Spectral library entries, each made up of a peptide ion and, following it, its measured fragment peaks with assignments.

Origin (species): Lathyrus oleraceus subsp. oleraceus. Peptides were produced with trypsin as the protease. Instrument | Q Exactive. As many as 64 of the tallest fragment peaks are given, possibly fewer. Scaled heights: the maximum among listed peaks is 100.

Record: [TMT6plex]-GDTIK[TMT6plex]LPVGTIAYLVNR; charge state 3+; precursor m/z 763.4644
110.07 5
120.08 27
136.08 12 imm(Y)
169.13 7
175.12 17 y1
188.16 4
230.17 58 tag ion
248.18 6
253.25 100
255.25 72
257.26 68
259.27 53
272.14 6 y2-NH3
348.19 4 internal IAY
355.20 5 internal PVGT
376.28 7
402.22 23 b2
433.30 26
455.28 9
503.27 12 b3
532.37 7
555.34 5
583.34 23
588.35 5 a4
589.39 14
616.35 10 b4
633.38 9
664.38 4 y5
690.44 8
735.41 9 y6
787.49 13
816.48 6
818.49 8
844.51 12
848.50 5 y7
907.48 16
925.49 13
929.57 6
931.58 6
945.61 18 a5
973.61 48 b5
1006.57 19 y9
1058.70 26 a6
1066.13 5
1072.56 19
1086.68 40 b6
1105.64 6 y10
1183.75 5 b7
1185.65 13
1202.69 48 y11
1254.82 10 a8
1282.81 12 b8
1315.77 11 y12
1339.83 14 b9
1396.85 7
1412.88 8 a10
1422.87 10 b10-H2O
1440.88 25 b10
1553.98 11 b11
1625.00 25 b12
1887.16 5 y15
1973.12 5
2132.26 17
2288.37 21 parent
Estimated confidence: 0.99

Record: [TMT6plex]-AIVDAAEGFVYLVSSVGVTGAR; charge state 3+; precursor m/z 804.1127
110.07 10
120.08 100 imm(F)
136.08 36 imm(Y)
175.12 26 y1
177.10 5
185.16 6
211.11 5
230.17 29 tag ion
235.14 6
249.16 7 internal YL-CO
253.25 23
255.26 26
257.26 16
258.14 6 internal GVT
259.27 13
277.15 5 internal YL
286.15 6 y3-NH3
297.16 6
301.21 11 b1
303.18 8 y3
317.46 5
335.18 6
376.28 5
384.26 6
385.73 16
387.20 8 y4-NH3
395.57 6
404.23 11 y4
412.22 5
414.29 14 b2
423.20 5
450.26 14
461.87 5
478.77 24
509.60 6
513.36 14 b3
522.45 5
543.29 6 y6-NH3
560.31 15 y6
628.39 58 b4
659.38 15 y7
661.96 8
686.95 6
699.43 65 b5
711.89 6
746.42 8 y8
770.46 47 b6
798.45 10
833.45 39 y9
836.99 7
864.61 11
899.50 13 b7
932.52 25 y10
948.99 7
956.52 100 b8
1045.59 9 y11
1103.59 44 b9
1209.66 9
1220.57 9
1308.73 10
1546.44 9
1559.89 24
2380.29 12
2458.20 12
Estimated confidence: 0.99

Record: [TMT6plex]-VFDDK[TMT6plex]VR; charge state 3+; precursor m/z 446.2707
110.07 6
112.09 3 imm(R-NH3)
115.09 3
116.07 6
120.08 10 imm(F)
134.08 2
157.13 3
158.09 9 y1-NH3
173.15 3
175.12 36 y1
186.15 3
188.16 3
230.17 77 tag ion
248.18 8
253.25 100
257.16 2 y2-NH3
257.26 90
259.19 3
259.26 69
274.19 4 y2
283.19 2
287.22 3
293.24 2
301.24 12 a1
313.24 3
329.24 19 b1
330.27 4
351.31 3
376.28 3
422.74 2 y5-NH3++
429.34 4
473.29 5
474.32 7
476.30 6 b2
477.32 3
567.85 6
581.33 5
581.83 6
587.33 5
614.42 2 y3-NH3
631.44 21 y3
634.37 2
706.36 24 b4
723.39 7
746.47 22 y4
851.44 3
891.61 3
906.49 3
1003.52 2
1004.52 4
1008.56 15 y6
1009.55 2
1010.54 3
1020.55 4
1022.54 5
1026.57 4
1028.56 6
1035.62 6 a5
1063.62 21 b5
1107.64 6
1177.67 6
1179.67 20
1181.66 45
1336.80 26 parent
Estimated confidence: 0.99